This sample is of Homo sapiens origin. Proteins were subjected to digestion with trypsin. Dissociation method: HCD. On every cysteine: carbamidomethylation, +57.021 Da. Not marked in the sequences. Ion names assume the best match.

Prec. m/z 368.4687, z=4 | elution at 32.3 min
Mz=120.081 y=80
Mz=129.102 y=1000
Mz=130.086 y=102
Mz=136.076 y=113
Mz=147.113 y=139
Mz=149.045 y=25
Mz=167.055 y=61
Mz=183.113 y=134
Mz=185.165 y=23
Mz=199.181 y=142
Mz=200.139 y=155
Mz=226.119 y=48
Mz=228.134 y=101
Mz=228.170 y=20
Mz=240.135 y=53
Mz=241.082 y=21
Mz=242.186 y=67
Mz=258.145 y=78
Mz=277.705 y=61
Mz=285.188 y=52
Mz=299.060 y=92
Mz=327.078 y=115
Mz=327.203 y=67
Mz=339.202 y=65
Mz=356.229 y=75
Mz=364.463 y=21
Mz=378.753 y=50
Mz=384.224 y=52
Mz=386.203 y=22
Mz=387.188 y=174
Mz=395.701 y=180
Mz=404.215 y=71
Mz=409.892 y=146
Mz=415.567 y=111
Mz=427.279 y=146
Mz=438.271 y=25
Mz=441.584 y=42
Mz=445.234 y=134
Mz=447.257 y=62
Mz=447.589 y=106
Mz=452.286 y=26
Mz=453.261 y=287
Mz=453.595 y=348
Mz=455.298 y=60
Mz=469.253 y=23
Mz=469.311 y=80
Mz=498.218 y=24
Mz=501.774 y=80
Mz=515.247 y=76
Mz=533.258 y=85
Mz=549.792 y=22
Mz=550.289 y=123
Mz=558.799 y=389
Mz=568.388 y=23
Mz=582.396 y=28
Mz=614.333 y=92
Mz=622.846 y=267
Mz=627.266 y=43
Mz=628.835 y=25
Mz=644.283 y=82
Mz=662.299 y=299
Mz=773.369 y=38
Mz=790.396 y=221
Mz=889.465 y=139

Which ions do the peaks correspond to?
147.113 y1 +K, 404.215 y3 +QE, 533.258 y4 +E, 662.299 y5 +E, 790.396 y6 +K, 395.701 y6^2+, 889.465 y7 +V, 445.234 y7^2+, 501.774 y8^2+ +L, 558.799 y9^2+ +N, 622.846 y10^2+ +K, 415.567 y10^3+, 453.261 y11^3+ +I, 469.311 b4, 582.396 b5 +L, 129.102 y1-H2O, 130.086 y1-NH3, 258.145 y2-H2O, 386.203 y3-H2O, 387.188 y3-NH3, 515.247 y4-H2O, 644.283 y5-H2O, 773.369 y6-NH3, 549.792 y9-H2O^2+, 550.289 y9-NH3^2+, 614.333 y10-NH3^2+, 452.286 b4-NH3, 199.181 a2, 200.139 internal NL-CO, 228.134 internal NL, 228.170 internal VK, 242.186 internal IK, 327.203 internal NLV, 356.229 internal IKN, 455.298 internal KNLV, 453.595 y11^3+ 13C

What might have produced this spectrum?
#1 LIKNLVKEEQEK - 99%

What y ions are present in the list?
y1, y3, y4, y5, y6, y7, y8, y9, y10 and y11.

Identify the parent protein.
ADP-ribosylation factor-binding protein GGA2 (GGA2, Q9UJY4), residues 213 to 224.

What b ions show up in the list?
b4 and b5.

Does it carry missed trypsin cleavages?
2 left uncut: after K3 and K7.